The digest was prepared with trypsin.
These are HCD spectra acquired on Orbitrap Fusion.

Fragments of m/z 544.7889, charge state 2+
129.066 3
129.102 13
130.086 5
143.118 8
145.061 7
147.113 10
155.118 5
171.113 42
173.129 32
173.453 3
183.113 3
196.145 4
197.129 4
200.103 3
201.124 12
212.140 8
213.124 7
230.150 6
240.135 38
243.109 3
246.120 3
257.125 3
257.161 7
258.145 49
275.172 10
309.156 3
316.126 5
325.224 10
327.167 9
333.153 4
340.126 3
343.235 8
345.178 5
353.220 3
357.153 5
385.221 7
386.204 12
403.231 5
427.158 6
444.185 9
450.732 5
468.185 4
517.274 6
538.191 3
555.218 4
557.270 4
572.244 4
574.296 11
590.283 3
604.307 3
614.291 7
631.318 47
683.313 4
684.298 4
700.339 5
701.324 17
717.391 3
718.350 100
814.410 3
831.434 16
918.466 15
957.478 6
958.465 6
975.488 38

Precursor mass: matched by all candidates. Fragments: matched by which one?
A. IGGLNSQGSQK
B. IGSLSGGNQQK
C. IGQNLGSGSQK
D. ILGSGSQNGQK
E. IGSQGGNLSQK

Candidate B, IGSLSGGNQQK.

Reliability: confident
Ions assigned: y7 718.350, b3 258.145, y6 631.318, b2 171.113, b3-H2O 240.135, y10 975.488, internal-SL-CO 173.129, y7-NH3 701.324, y8 831.434, y9 918.466, y1-H2O 129.102, internal-SL 201.124, y3-NH3 386.204, y5 574.296, y2 275.172, y1 147.113, a2 143.118, y2-H2O 257.161, internal-GS 145.061, y3-H2O 385.221, y6-NH3 614.291, y10-NH3 958.465, a3 230.150, y10-H2O 957.478, y4 517.274, internal-SGGN 316.126, y7-H2O 700.339, y1-NH3 130.086, internal-GGNQ 357.153, y9-H2O²⁺ 450.732, internal-GSLS 345.178, y3 403.231, y5-NH3 557.270, internal-QQ 257.125, b9 814.410, internal-NQ 243.109, internal-SL-H2O 183.113, b4-H2O 353.220